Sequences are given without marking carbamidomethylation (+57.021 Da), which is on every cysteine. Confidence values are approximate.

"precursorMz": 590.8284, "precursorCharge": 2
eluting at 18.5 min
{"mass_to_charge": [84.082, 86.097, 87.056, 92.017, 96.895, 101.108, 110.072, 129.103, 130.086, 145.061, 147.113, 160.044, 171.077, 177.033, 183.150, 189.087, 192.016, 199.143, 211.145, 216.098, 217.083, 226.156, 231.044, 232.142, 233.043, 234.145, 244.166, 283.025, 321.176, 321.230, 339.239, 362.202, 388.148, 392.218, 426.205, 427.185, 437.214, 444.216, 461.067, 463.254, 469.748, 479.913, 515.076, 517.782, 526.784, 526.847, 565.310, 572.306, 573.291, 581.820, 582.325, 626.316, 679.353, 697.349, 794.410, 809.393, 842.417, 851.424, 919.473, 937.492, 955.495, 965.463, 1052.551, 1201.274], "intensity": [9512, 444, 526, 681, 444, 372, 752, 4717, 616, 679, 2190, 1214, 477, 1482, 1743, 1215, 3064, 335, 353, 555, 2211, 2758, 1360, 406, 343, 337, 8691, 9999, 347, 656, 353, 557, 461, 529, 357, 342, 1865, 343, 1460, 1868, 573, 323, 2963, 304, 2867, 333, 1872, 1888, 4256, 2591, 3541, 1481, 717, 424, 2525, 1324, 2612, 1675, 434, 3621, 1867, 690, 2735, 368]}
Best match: KPIYNPSHPK [99%]
Monoisotopic mass: 1179.6400 Da | Bond coverage: 7 of 9 | Source protein: Ectonucleotide pyrophosphatase/phosphodiesterase family member 1 (Enpp1, P06802) | Location: 579-588 | Residues whose order the peaks leave open: P6-H8
Identified fragments: [(147.113, "y1"), (244.166, "y2"), (565.310, "y5"), (679.353, "y6"), (842.417, "y7"), (955.495, "y8"), (1052.551, "y9"), (526.784, "y9^2"), (226.156, "b2"), (339.239, "b3"), (937.492, "b8"), (129.103, "y1-H2O"), (130.086, "y1-NH3"), (321.230, "b3-H2O"), (919.473, "b8-H2O"), (101.108, "a1"), (581.820, "parent-H2O^2"), (84.082, "immonium K-NH3"), (86.097, "immonium L/I"), (87.056, "immonium N"), (110.072, "immonium H"), (582.325, "parent-H2O^2 iso1")]

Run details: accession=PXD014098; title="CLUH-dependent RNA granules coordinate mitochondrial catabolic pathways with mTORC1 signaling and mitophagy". The material is from Mus musculus. The sample: material: primary hepatocytes; genotype: liver-specific Cluh knockout. Protease for the digest: trypsin. The fragmentation method was HCD, and the measurements were made on Q Exactive.